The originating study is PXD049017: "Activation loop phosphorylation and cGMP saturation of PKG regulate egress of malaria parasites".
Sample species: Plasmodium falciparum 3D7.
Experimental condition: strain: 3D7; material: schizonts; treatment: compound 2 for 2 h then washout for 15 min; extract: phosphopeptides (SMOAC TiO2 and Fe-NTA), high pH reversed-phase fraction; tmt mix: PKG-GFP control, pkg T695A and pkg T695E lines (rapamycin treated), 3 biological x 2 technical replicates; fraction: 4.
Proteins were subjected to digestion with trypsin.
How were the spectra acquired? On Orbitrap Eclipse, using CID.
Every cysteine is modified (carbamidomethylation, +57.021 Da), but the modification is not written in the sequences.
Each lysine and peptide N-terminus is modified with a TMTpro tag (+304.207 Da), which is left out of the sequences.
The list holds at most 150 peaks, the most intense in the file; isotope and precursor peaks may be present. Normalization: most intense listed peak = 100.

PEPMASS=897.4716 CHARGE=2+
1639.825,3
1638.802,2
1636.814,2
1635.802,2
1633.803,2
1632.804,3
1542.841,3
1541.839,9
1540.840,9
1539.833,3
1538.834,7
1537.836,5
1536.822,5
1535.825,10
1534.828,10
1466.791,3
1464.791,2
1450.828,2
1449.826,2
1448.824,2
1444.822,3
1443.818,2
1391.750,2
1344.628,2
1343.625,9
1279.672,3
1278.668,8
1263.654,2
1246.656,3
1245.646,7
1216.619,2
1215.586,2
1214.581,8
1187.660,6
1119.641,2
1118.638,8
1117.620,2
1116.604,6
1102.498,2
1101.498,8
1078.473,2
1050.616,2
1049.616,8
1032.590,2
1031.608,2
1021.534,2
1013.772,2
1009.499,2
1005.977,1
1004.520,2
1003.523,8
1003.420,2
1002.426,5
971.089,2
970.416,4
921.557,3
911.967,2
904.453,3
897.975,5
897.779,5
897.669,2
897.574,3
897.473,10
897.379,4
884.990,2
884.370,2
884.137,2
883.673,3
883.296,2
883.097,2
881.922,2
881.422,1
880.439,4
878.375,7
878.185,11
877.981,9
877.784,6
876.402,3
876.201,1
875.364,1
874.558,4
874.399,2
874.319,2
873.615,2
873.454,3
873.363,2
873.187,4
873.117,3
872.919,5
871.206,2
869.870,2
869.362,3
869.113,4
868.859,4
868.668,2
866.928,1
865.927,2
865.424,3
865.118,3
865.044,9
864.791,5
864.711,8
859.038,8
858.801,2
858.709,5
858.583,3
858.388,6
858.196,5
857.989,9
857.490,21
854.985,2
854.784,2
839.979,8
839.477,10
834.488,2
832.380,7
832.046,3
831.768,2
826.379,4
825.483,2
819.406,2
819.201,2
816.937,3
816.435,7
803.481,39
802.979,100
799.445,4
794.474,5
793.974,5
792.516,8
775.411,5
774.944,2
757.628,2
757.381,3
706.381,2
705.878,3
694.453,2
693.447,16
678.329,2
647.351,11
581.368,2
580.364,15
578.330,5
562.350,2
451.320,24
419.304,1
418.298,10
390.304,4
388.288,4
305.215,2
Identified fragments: 451.32 (y1 +K), 580.36 (y2 +E), 693.45 (y3 +I), 792.52 (y4 +V), 921.56 (y5 +E), 1049.62 (y6 +Q), 1216.62 (y7 +S(+79.97)), 418.30 (b1 +L), 578.33 (b2 +C), 1002.43 (b5 +S(+79.97)QE), 1101.50 (b6 +V), 1214.58 (b7 +I), 1343.63 (b8 +E), 562.35 (y2-H2O), 1031.61 (y6-H2O), 1032.59 (y6-NH3), 1118.64 (y7-H3PO4), 1278.67 (y8-H3PO4), 647.35 (b3-H3PO4), 775.41 (b4-H3PO4), 904.45 (b5-H3PO4), 1003.52 (b6-H3PO4), 1116.60 (b7-H3PO4), 1245.65 (b8-H3PO4), 390.30 (a1), 897.47 (prec++), 305.22 (tag ion), 419.30 (b1 13C), 581.37 (y2 13C), 694.45 (y3 13C), 1004.52 (b6-H3PO4 13C), 1050.62 (y6 13C), 1102.50 (b6 13C), 1119.64 (y7-H3PO4 13C), 1215.59 (b7 13C), 1246.66 (b8-H3PO4 13C), 1279.67 (y8-H3PO4 13C), 1344.63 (b8 13C)
Likeliest peptide: LCS(+79.97)QEVIEK [high, 99%]
Mods: phosphorylation on S3; Calculated mass: 1792.9291 Da; Matched intensity: 29%; Backbone bonds with an ion: 8 of 8; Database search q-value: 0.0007